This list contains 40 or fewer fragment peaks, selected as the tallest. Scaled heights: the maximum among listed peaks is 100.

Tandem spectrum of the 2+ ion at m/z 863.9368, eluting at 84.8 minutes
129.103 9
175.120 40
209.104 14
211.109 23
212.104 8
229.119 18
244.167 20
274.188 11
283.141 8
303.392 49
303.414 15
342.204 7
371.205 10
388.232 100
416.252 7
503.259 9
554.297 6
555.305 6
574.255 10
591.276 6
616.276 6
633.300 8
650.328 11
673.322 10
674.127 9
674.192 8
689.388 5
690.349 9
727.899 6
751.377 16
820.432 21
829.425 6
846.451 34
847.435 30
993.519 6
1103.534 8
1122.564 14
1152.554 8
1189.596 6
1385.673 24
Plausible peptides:
1) [+42.0106]-SVLPNAGNNESSVTAPK | fairly confident, 90%
Modifications: acetylation on the N-terminus | Intensity explained: 19% | Observed mass: 1725.859 Da | Stretches of unproven order: S1-V2, P4-A6, G7-E10, S11-V13, T14-A15, P16-K17
Peak labels:
244.167 y_2
416.252 y_4
689.388 y_7
1103.534 y_11
1385.673 y_14
229.119 b_2
342.204 b_3
129.103 y_1-18
211.109 b_2-18

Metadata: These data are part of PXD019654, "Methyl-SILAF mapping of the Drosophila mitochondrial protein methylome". Organism of origin: Drosophila melanogaster. Proteolysis: trypsin. For these spectra the fragmentation method was HCD.